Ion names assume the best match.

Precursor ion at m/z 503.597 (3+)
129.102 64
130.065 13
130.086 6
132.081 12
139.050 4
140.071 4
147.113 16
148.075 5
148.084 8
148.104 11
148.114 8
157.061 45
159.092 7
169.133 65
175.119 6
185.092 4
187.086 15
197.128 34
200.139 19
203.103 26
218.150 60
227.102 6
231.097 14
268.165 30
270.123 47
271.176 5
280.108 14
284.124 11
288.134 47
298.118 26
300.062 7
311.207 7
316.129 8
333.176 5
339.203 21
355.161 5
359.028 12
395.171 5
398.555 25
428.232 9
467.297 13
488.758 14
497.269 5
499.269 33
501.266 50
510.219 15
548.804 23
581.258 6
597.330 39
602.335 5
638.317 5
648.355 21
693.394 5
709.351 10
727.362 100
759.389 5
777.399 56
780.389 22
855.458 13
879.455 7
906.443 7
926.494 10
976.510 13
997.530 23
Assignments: 147.113 y1 +K | 218.150 y2 +A | 333.176 y3 +D | 501.266 y5 +PA | 727.362 y7 +PE | 855.458 y8 +K | 428.232 y8^2 | 926.494 y9 +A | 997.530 y10 +A | 499.269 y10^2 | 548.804 y11^2 +V | 597.330 y12^2 +P | 398.555 y12^3 | 316.129 b2 +EW | 129.102 y1-18 | 130.086 y1-17 | 200.139 y2-18 | 709.351 y7-18 | 298.118 b2-18 | 395.171 b3-18 | 288.134 a2 | 169.133 internal PV-28 | 197.128 internal PV | 227.102 internal PE | 268.165 internal PVA | 271.176 internal AAK | 284.124 internal PAD | 339.203 internal PVAA | 355.161 internal PADA | 467.297 internal PVAAK | 510.219 internal PEPAD | 581.258 internal PEPADA | 159.092 immonium W
Best match: EWPVAAKPEPADAK (confidence 99%)
Modifications: none | Molecular formula: C69H105N17O21 | Share of listed intensity explained: 65% | Backbone bonds with an ion: 10 of 13 | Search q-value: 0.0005 | Observed mass: 1507.769 Da

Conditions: The peptides result from digestion with trypsin. Instrument | Orbitrap Fusion.